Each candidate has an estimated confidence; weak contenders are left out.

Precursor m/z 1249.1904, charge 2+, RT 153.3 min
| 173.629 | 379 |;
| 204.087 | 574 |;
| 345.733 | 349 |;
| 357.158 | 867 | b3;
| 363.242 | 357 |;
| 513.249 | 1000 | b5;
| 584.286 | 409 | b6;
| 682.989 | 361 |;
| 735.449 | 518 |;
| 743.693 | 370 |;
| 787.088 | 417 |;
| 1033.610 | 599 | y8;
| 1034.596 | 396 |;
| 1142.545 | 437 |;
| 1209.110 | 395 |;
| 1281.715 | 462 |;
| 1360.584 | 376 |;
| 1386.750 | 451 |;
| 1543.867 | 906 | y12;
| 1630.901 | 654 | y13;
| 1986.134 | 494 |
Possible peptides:
  C[+57.0215]PVGVAGLISPWNLPLYLLTWK - good, 90%
Modified residues: carbamidomethylation on C1
Precursor error: +2.4 ppm
Share of listed intensity explained: 41%
Cleavages seen: 6 of 21
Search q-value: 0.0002
Source protein: 2-aminomuconic semialdehyde dehydrogenase (aldh8a1, A0A8C4E694)
Neutral mass: 2496.366 Da
Residues whose order the peaks leave open: C1-V3, G4-V5, G7-I9, P11-L14, P15-K22

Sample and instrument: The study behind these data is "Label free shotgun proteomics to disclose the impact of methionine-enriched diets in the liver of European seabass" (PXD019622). Organism of origin: Dicentrarchus labrax. Recorded for this sample: material: liver; time: 85 days of feeding. The proteins were cleaved with trypsin. Measured on Q Exactive.